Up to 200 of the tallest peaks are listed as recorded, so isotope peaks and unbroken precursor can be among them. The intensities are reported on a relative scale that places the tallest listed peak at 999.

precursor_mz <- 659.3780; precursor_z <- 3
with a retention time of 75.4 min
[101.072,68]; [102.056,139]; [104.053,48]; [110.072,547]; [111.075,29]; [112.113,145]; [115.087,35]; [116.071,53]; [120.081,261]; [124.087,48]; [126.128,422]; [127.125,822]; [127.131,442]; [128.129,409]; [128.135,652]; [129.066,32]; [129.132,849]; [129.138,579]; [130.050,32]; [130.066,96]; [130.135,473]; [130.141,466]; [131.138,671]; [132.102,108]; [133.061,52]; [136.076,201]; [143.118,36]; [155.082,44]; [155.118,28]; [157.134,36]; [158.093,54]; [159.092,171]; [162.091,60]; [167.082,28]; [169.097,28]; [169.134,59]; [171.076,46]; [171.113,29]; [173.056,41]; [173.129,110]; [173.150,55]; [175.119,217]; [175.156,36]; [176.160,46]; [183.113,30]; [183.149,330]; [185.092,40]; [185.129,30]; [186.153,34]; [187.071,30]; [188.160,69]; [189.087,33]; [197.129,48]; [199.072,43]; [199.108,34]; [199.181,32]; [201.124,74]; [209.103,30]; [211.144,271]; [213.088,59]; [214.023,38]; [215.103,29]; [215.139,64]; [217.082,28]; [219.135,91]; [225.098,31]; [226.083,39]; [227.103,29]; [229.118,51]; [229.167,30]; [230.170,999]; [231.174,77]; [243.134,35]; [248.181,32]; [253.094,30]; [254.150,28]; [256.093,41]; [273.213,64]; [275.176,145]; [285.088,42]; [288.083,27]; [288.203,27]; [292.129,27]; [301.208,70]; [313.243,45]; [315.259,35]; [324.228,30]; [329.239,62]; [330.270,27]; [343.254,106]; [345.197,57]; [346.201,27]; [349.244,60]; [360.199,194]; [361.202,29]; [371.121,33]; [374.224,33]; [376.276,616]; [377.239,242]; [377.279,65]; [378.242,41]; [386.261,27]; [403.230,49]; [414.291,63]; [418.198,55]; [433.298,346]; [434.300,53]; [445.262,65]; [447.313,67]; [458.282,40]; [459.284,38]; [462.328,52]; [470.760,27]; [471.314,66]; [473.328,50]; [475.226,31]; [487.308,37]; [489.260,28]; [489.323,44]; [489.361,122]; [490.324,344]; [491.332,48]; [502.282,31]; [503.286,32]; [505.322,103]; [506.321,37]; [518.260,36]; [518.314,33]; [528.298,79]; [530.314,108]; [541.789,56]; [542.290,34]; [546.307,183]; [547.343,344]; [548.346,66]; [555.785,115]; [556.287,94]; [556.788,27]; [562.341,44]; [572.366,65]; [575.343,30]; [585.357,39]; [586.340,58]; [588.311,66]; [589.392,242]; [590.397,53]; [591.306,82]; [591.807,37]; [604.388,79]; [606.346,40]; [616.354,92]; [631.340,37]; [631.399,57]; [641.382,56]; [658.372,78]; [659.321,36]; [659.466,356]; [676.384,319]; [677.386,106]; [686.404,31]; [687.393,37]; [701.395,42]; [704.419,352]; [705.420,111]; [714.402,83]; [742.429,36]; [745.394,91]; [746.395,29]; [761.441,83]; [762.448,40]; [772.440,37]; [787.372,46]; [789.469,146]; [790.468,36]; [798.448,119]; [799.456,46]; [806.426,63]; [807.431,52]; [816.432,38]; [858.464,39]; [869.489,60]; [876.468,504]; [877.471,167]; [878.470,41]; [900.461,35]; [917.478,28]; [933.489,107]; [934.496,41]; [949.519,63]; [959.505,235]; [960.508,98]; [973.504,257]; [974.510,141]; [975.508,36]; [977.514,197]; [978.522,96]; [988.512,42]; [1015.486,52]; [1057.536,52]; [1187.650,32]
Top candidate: (tmt)-FIVDGDTPLIENGK(tmt) 99%
Mods: a TMT 6/10/11-plex tag on the N-terminus and a TMT 6/10/11-plex tag on K14 | Molecular formula: C84[13C]8H148N18[15N]2O27 | Bond coverage: 12 of 13 | Protein match: Unconventional myosin-Id (Myo1d, Q5SYD0) | Protein positions: 282-295 | Observed mass: 1975.112 Da | Order not shown by the fragments: P8-L9
Fragment assignments: E immonium (102.056), F immonium (120.081), reporter ion (126.128), reporter ion (127.125), reporter ion (127.131), reporter ion (128.129), reporter ion (128.135), reporter ion (129.132), reporter ion (129.138), reporter ion (130.135), reporter ion (130.141), reporter ion (131.138), whole tag (230.170), whole tag isotope (231.174), internal DGD (288.083), internal PLI (324.228), a1 (349.244), y1 (376.276), b1 (377.239), y1 isotope (377.279), b1 isotope (378.242), y2 (433.298), y2 isotope (434.300), a2 (462.328), b2 (490.324), b2 isotope (491.332), y3-NH3 (530.314), y3 (547.343), y3 isotope (548.346), b3 (589.392), b3 isotope (590.397), y4-H2O (658.372), y4 (676.384), y4 isotope (677.386), b4-H2O (686.404), b4 (704.419), b4 isotope (705.420), b5 (761.441), b5 isotope (762.448), y5-NH3 (772.440), y5 (789.469), y5 isotope (790.468), b6-H2O (858.464), b6 (876.468), b6 isotope (877.471), b6 2nd isotope (878.470), a7 (949.519), b7-H2O (959.505), b7-H2O isotope (960.508), b7 (977.514), b7 isotope (978.522), b9 (1187.650)
Probable second peptide in the scan: (tmt)-GSATLM(ox)WDAPLLDGGAR (3+, m/z 659.34): y1 (175.119), y4 (360.199), b2 (374.224), b3 (445.262), y5 (475.226), b4 (546.307), y6 (588.311), y7 (701.395), y8 (798.448), b6 (806.426), y9 (869.489)

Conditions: Sample species: Mus musculus. The sample: material: skeletal muscle. For digestion, trypsin was used. The mass spectrometer used for acquisition was Q Exactive HF.